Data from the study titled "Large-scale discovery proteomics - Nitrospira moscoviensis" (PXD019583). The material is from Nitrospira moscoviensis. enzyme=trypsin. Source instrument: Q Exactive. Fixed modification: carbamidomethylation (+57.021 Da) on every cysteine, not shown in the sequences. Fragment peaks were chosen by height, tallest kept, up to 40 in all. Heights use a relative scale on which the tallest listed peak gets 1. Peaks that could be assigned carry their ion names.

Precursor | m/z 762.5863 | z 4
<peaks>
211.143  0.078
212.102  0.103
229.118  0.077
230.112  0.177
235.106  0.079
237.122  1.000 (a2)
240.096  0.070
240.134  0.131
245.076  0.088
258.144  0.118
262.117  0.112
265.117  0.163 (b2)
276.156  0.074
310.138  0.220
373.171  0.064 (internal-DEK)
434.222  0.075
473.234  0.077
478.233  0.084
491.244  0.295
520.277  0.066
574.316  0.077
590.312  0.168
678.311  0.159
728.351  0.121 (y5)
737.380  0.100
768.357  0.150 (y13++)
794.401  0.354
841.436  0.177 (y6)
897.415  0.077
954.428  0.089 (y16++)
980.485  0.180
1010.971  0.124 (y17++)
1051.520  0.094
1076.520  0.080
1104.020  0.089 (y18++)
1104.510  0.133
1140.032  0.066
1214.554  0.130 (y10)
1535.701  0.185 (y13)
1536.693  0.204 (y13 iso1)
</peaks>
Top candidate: TYEDFNAWLDEKPSHGNSDLGFYWR 90%
Molecular formula: C140H187N35O43
Precursor mass error: -11.8 ppm
Bonds covered: 8 of 24
From protein: Putative NiFe hydrogenase large subunit (NITMOv2_1640, A0A088NAA0)
Location: 216-240
Precursor neutral mass: 3046.316 Da
Order not shown by the fragments: T1-Y2, E3-A7, D10-K12, P13-H15, G16-D19, G21-R25